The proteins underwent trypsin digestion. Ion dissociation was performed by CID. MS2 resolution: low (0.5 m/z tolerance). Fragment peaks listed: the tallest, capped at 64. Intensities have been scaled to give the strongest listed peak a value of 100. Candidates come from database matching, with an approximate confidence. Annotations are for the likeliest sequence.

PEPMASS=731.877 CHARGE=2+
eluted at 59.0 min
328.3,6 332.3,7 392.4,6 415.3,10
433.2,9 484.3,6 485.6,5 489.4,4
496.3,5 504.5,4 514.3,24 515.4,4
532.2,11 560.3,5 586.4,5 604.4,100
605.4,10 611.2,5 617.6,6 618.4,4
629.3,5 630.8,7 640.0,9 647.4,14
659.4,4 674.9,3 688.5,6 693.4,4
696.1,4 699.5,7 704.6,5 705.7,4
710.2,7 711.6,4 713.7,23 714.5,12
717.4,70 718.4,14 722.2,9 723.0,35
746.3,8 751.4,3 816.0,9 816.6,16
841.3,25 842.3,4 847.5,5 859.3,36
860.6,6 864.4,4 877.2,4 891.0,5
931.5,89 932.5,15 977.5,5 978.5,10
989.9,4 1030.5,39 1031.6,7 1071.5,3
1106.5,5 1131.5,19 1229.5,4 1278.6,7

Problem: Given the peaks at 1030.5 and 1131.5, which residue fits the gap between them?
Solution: Delta = 101.0; match: threonine (T) (residue mass 101.0).

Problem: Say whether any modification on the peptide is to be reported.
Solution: No modification to report.

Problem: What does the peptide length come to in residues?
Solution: 14 residues long.

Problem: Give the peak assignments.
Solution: 392.4 -> y4 | 604.4 -> y6 +PD | 717.4 -> y7 +L | 816.6 -> y8 +V | 931.5 -> y9 +D | 1030.5 -> y10 +V | 1131.5 -> y11 +T | 1278.6 -> y12 +F | 640.0 -> y12++ | 688.5 -> y13++ +P | 332.3 -> b3 +SPF | 433.2 -> b4 +T | 532.2 -> b5 +V | 647.4 -> b6 +D | 746.3 -> b7 +V | 859.3 -> b8 +L | 1071.5 -> b10 +PD | 1229.5 -> b12 +SA | 586.4 -> y6-H2O | 415.3 -> b4-H2O | 514.3 -> b5-H2O | 629.3 -> b6-H2O | 841.3 -> b8-H2O | 723.0 -> p-H2O++ | 515.4 -> b5-H2O M+1 | 605.4 -> y6 M+1 | 718.4 -> y7 M+1 | 842.3 -> b8-H2O M+1 | 932.5 -> y9 M+1 | 1031.6 -> y10 M+1

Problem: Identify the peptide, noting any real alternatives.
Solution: SPFTVDVLPDSASK
Match confidence: 99%
Next best: -

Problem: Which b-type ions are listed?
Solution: b3, b4, b5, b6, b7, b8, b10 and b12.

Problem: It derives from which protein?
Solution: Filamin-C (CGI_10003521, K1PW06), residues 1023 to 1036 (other genes whose proteins hold it: 1).

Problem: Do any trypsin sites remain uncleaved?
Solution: None.

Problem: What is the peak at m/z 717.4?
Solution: m/z: 717.4 | Ion: y7 | Description: the last 7 residues (LPDSASK), charge 1+